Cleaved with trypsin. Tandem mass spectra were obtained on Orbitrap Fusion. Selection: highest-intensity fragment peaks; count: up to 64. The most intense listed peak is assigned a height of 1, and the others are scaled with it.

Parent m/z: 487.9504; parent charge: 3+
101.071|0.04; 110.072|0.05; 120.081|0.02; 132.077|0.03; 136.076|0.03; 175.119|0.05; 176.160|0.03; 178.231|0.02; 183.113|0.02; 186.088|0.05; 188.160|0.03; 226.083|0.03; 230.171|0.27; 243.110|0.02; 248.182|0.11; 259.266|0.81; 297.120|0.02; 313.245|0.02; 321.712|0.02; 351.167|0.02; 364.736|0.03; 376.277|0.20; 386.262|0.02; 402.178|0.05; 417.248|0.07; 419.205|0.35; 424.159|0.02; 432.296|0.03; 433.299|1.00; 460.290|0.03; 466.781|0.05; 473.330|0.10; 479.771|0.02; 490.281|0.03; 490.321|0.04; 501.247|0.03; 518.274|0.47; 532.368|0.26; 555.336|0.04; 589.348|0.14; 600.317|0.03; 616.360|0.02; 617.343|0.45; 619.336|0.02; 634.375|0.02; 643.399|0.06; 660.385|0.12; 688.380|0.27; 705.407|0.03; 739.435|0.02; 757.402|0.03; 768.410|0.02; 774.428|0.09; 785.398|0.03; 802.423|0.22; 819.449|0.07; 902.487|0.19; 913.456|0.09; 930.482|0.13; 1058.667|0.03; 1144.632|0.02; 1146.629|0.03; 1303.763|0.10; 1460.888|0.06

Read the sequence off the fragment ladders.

The neutral mass calculated from the precursor m/z 487.9504 and charge 3+ is 1460.829 Da.

y series (read from the C-terminus; start 19.018, water plus a proton):
y1 376.277: +357.259 = K(+229.16)
y2 433.299: +57.022 = G
y3 532.368: +99.069 = V
Between the last y ion and the whole peptide (MH+): 929.47 = a gap, left open

b-ion series, N-terminus onward, starting at 1.007 (a proton):
b 419.205: +418.198 = a gap, left open
b 518.274: +99.069 = V
b 617.343: +99.069 = V
b 688.380: +71.037 = A
b 802.423: +114.043 = N
b 930.482: +128.059 = Q
(MH+ - H2O) less the final b ion: 513.34 = a gap consistent with K(+229.16) + R

Partial sequence: [418.198]VVANQVGK(tmt).

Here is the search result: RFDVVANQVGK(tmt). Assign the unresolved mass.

418.198 Da is RFD, whose residues add up to 418.196.
Total: 1460.830 Da calculated, 1460.829 Da from the precursor.

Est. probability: 0.99
Fragment annotation:
101.071 → imm(Q)
120.081 → imm(F)
186.088 → internal-AN
230.171 → intact tag
243.110 → internal-NQ
376.277 → y1
402.178 → b3-NH3
419.205 → b3
433.299 → y2
490.281 → a4
501.247 → b4-NH3
518.274 → b4
532.368 → y3
589.348 → a5
600.317 → b5-NH3
617.343 → b5
643.399 → y4-NH3
660.385 → a6
688.380 → b6
774.428 → a7
785.398 → b7-NH3
802.423 → b7
902.487 → a8
913.456 → b8-NH3
930.482 → b8